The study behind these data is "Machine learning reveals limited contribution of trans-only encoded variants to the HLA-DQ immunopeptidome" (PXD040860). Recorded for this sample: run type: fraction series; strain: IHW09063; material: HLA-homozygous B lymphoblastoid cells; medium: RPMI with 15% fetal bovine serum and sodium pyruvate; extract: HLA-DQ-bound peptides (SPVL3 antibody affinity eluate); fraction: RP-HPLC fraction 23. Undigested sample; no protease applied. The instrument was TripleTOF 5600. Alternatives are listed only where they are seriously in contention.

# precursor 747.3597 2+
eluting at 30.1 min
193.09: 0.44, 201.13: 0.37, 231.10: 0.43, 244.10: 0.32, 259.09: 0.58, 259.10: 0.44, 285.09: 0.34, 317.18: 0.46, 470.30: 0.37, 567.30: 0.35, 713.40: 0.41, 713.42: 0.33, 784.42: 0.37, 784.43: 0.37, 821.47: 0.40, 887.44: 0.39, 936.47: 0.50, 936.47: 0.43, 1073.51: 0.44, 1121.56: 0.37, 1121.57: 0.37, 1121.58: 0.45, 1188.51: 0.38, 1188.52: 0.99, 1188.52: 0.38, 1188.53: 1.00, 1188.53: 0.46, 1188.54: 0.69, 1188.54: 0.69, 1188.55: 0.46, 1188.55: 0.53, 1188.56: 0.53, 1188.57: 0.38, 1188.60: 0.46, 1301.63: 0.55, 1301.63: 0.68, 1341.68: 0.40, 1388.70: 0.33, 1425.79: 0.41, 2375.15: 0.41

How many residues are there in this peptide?
Residue count: 13.

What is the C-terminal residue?
Serine, S.

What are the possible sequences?
KDLINEACWDISS - confident

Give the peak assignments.
193.09 -> y2 +SS, 470.30 -> b4, 713.40 -> b6 +NE, 784.42 -> b7 +A, 887.44 -> b8 +C, 1073.51 -> b9 +W, 1188.54 -> b10 +D, 1301.63 -> b11 +I, 1388.70 -> b12 +S, 567.30 -> b5-17

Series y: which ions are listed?
y2.

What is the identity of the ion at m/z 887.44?
The ion b8 accounts for m/z 887.44: the first 8 residues (KDLINEAC), charge 1+.

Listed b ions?
b4, b6, b7, b8, b9, b10, b11 and b12.

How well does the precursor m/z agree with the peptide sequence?
A theoretical m/z of 747.3507 puts the error at +12.1 ppm.